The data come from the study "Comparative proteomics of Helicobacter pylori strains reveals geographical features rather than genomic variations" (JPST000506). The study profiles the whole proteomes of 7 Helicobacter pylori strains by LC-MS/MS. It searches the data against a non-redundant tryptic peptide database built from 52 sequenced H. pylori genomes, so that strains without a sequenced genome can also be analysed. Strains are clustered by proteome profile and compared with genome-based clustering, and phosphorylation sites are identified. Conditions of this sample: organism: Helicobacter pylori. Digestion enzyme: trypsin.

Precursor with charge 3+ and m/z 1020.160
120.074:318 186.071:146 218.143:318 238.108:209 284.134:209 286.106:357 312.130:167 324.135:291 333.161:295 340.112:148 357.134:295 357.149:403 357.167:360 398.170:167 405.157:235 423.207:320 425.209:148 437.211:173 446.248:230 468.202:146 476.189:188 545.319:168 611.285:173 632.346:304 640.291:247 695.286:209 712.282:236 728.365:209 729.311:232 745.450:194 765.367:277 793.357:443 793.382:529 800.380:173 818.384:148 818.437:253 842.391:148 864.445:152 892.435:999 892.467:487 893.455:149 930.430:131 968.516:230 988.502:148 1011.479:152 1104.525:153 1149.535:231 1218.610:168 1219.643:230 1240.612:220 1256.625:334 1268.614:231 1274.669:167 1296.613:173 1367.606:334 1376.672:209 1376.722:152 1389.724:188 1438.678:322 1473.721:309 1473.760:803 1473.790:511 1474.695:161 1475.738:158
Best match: [Carbamidomethyl]-GGNAIWHVPC[Carbamidomethyl]FAAFPSATENELSVLDAK
Posterior probability: 0.35
Fragment matches: {"y5": 545.319, "y7": 745.450, "y11": 1218.610, "y13": 1376.672, "y14": 1473.760, "b4": 357.149, "b7": 793.382, "b8": 892.435, "b10": 1149.535, "b11": 1296.613, "b12": 1367.606, "b13": 1438.678, "y14-H2O++": 728.365, "b11-NH3++": 640.291, "a8": 864.445, "internal PC[Carbamidomethyl]F": 405.157}